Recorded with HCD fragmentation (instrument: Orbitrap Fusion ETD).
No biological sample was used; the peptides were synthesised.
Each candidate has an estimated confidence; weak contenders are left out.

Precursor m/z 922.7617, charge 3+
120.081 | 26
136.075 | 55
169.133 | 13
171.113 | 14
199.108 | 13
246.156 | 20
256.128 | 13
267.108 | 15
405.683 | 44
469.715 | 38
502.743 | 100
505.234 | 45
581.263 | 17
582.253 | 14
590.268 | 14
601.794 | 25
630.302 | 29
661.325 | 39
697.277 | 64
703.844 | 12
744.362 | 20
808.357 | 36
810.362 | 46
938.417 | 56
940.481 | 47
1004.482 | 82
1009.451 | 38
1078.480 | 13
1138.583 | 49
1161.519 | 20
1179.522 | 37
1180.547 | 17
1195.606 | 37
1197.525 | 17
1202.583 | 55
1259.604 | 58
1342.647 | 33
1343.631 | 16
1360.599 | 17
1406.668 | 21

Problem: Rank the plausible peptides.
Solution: {"HESLDDLQASTYFGPTPVM[+15.9949]GTQEAR": "99%"}

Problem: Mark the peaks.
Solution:
ion	m/z
y9^2	502.743
y9	1004.482
b6	697.277
y12	1259.604
b8	938.417
immonium Y	136.075
y11	1202.583
y11-CH4SO	1138.583
y9-CH4SO	940.481
b7	810.362
b9^2	505.234
b7^2	405.683
y6	661.325
b9	1009.451
b8^2	469.715
y12-CH4SO	1195.606
b11-H2O	1179.522
y7	808.357
y12^2	630.302
immonium F	120.081
y11^2	601.794
y13	1406.668
y2	246.156
y7-CH4SO	744.362
b11	1197.525
b12	1360.599
b2	267.108
internal PT-CO	171.113
b11-H2O^2	590.268
b5	582.253
internal PT	199.108
b10-H2O	1078.480
internal GPT	256.128
y13^2	703.844

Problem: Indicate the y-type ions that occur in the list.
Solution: y2, y6, y7, y9, y11, y12 and y13.

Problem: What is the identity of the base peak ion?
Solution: The signal at m/z 502.743 corresponds to y9^2, namely the last 9 residues (PVMGTQEAR), charge 2+.

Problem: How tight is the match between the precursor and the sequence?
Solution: Error in ppm: +1.1 (calculated m/z 922.7607).